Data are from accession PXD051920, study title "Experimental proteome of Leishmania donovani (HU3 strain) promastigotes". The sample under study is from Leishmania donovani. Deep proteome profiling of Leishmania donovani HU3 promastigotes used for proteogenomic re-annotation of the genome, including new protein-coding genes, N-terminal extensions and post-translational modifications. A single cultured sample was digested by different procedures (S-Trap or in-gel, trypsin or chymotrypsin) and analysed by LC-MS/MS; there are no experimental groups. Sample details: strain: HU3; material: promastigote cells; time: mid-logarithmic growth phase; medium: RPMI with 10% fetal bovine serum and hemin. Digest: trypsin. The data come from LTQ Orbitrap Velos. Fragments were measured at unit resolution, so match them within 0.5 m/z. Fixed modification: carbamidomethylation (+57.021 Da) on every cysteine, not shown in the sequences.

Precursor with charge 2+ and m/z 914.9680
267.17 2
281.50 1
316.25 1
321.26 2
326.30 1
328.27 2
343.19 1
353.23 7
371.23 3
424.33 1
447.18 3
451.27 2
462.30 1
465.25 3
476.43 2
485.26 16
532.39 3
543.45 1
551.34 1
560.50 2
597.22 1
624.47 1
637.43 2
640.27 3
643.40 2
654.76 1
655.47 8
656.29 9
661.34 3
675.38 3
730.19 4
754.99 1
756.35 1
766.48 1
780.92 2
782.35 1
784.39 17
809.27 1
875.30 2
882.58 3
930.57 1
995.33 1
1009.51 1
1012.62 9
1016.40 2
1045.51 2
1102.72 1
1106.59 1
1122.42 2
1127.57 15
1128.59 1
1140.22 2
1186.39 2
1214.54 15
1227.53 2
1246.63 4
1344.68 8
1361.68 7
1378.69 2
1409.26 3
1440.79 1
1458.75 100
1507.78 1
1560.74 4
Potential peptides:
  LGVTPFSDIDEAVFYR [99%]
Mods: none
Chemical formula: C85H125N19O26
Bond coverage: 8 of 15
From protein: Nascent polypeptide-associated complex subunit beta (CGC20_28025, A0A3S7XBD2)
Location: 47-62
Protein's organism: Leishmania donovani
Residues the ladder does not order: L1-T4, I9-D10, A12-V13, F14-R16
Fragment annotation: y3 485.26; y5 655.47; y6 784.39; y8 1012.62; y9 1127.57; y10 1214.54; y11 1361.68; y12 1458.75; b4 371.23; b10 1045.51; b13 1344.68; b4-H2O 353.23; y9 isotope 1128.59